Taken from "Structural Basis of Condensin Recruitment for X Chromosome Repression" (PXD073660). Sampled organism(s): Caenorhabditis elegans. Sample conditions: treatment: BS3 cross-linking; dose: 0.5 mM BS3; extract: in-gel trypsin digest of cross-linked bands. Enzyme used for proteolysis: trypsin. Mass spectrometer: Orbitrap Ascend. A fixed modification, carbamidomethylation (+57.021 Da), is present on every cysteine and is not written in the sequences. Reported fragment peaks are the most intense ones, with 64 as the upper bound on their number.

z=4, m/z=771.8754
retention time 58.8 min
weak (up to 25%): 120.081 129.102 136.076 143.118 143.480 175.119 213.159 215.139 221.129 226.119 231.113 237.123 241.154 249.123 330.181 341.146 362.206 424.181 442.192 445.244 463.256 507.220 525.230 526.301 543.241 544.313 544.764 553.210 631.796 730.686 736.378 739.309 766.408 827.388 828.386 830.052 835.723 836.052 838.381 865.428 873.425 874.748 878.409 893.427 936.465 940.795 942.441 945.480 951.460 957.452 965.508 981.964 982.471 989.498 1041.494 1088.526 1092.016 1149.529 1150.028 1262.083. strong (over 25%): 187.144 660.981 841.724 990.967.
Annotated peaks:
- y4, 553.210
- y6, 739.309
- y7, 838.381
- y8, 951.460
- y9, 1088.526
- y9²⁺, 544.764
- y15²⁺, 878.409
- y17²⁺, 942.441
- y18²⁺, 990.967
- y18³⁺, 660.981
- y19²⁺, 1041.494
- y20²⁺, 1092.016
- y21²⁺, 1149.529
- y23²⁺, 1262.083
- y23³⁺, 841.724
- y24³⁺, 874.748
- y26³⁺, 957.452
- b2, 215.139
- b3, 362.206
- b4, 463.256
- y1-H2O, 129.102
- y18-H2O²⁺, 981.964
- b4-H2O, 445.244
- b5-H2O, 544.313
- a2, 187.144
- internal LV, 213.159
- internal FT-CO, 221.129
- internal PQ, 226.119
- internal FT-H2O, 231.113
- internal FT, 249.123
- internal PQD, 341.146
- internal PQDT, 442.192
- internal PQDTT, 543.241
- immonium F, 120.081
- y18-H2O²⁺ M+1, 982.471
- y21²⁺ M+1, 1150.028
ID: TIFTVPQDTTPGATSNDLHHLVSVMCDK [near certain, 99%]
Modifications: only the fixed ones | Mass error: +1.1 ppm | Explained intensity: 73% | Bonds covered: 15 of 27 | Protein: Condensin complex subunit 1 (dpy-28, Q9U2M1) | Position in protein: 1085-1112 | Organism: Caenorhabditis elegans | Observed mass: 3083.472 Da | Residues the ladder does not order: T1-I2, P6-Q7, G12-A13, T14-H19, S23-V24, M25-K28